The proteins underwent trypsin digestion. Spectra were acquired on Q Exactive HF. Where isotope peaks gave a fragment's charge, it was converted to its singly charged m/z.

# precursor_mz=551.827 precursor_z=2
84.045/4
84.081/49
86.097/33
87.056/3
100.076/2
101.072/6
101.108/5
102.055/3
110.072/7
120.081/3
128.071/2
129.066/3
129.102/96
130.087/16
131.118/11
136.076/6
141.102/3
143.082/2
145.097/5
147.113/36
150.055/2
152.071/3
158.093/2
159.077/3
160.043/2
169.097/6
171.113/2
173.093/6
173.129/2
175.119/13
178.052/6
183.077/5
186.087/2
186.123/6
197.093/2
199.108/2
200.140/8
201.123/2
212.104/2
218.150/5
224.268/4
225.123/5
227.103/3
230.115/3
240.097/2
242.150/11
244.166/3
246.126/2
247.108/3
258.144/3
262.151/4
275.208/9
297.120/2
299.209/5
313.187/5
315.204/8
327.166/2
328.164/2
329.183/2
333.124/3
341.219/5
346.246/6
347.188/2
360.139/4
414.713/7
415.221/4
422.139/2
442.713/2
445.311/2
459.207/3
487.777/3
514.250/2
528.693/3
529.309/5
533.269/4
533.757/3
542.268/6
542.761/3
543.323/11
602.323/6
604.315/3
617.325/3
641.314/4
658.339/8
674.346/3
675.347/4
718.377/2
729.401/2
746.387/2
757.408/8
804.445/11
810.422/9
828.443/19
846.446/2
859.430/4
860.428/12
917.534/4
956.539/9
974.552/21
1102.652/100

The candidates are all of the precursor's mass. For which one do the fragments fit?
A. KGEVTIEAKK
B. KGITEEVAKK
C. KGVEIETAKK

Answer: B, KGITEEVAKK. How many b and y ions does each candidate match? 11 for A, 14 for B and 10 for C.

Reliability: 0.99
Matched peaks:
mz,ion
147.11,y1
275.21,y2
346.25,y3
445.31,y4
804.45,y7
917.53,y8
974.55,y9
487.78,y9(2+)
186.12,b2
299.21,b3
658.34,b6
757.41,b7
828.44,b8
956.54,b9
129.10,y1-H2O
130.09,y1-NH3
169.10,b2-NH3
641.31,b6-NH3
101.11,a1
1102.65,precursor
360.14,TEE internal
459.21,TEEV internal
84.05,imm(E-H2O)
84.08,imm(K-NH3)
86.10,imm(L/I)
102.06,imm(E)